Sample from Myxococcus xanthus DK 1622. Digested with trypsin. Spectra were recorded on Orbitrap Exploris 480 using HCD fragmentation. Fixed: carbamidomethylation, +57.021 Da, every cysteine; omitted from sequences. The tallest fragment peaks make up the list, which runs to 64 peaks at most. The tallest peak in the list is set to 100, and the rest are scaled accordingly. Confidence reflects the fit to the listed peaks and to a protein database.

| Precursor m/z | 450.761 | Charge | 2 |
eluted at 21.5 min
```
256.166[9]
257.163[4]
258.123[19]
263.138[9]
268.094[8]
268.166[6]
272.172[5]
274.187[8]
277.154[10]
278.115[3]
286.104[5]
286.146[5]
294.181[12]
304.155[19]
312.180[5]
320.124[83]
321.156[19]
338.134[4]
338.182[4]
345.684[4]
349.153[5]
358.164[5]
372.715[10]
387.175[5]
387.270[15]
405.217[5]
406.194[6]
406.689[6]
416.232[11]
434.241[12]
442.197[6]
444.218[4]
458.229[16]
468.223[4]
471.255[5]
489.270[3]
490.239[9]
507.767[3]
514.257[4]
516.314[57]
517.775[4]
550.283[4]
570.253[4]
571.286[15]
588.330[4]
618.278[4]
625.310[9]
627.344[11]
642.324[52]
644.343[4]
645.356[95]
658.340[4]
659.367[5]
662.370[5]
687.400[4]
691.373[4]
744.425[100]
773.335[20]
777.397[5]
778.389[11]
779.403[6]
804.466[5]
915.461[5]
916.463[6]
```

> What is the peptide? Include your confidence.
GVVEELVR
ID confidence: near certain, 99%

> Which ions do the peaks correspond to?
y2 (274.187) | y3 (387.270) | y4 (516.314) | y5 (645.356) | y6 (744.425) | y6^2 (372.715) | b3 (256.166) | b5 (514.257) | y2-NH3 (257.163) | int. VEE (358.164)

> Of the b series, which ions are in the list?
b3 and b5.

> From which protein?
histidine kinase (MXAN_0195, Q1DFU6), residues 952 to 959.

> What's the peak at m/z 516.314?
Ion y4 is the peak at m/z 516.314: the last 4 residues (ELVR), charge 1+.

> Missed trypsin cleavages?
It has none.